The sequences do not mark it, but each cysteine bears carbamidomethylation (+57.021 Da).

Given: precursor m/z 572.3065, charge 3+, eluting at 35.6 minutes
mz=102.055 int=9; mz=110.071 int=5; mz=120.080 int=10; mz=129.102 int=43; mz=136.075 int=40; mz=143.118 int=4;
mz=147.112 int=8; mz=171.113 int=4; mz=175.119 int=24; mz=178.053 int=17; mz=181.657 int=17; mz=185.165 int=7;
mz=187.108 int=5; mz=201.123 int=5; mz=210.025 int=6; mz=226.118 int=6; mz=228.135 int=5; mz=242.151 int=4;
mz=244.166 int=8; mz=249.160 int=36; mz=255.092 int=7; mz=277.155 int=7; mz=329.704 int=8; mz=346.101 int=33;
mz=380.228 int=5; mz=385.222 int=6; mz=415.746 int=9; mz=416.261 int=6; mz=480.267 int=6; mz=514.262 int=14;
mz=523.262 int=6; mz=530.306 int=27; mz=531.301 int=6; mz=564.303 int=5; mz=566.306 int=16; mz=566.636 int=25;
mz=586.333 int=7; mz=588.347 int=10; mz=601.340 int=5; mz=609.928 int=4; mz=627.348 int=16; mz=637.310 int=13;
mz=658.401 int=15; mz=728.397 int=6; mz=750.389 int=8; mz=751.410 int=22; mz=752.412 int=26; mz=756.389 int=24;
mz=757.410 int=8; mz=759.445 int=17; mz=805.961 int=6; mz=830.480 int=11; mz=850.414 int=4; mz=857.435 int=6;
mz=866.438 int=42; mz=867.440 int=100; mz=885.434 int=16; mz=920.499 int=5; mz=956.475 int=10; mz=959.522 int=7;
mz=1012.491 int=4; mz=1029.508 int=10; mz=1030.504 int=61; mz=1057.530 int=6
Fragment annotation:
175.119,y1+
416.261,y3+
530.306,y4+
658.401,y5+
329.704,y5++
759.445,y6+
380.228,y6++
830.480,y7+
415.746,y7++
959.522,y8+
480.267,y8++
601.340,y10++
385.222,b3+
514.262,b4+
627.348,b5+
756.389,b6+
885.434,b7+
956.475,b8+
1057.530,b9+
728.397,a6+
857.435,a7+
566.306,precursor-H2O+++
566.636,precursor-NH3+++
102.055,immonium E
Proposed sequence: RLDELEEATKNLQR
How sure: 99%
Mods: none; Elemental formula: C71H123N23O26; Monoisotopic mass: 1713.9010 Da; Error: -1.9 ppm; Matched intensity: 32%; Source protein: Leucine zipper protein 1 (Luzp1, Q8R4U7); Residues: 26-39
Probably co-isolated: IYDYNSVIR (2+), giving b2+ 277.155, y5+ 588.347, y6+ 751.410, y7+ 866.438, y8+ 1029.508

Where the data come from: This one is from Mus musculus. Conditions of this sample: material: keratinocytes; genotype: Cre-inducible TurboID-MAP3K1 transgenic. The proteins were cleaved with trypsin. Fragment spectra were generated by HCD and measured on Orbitrap Eclipse.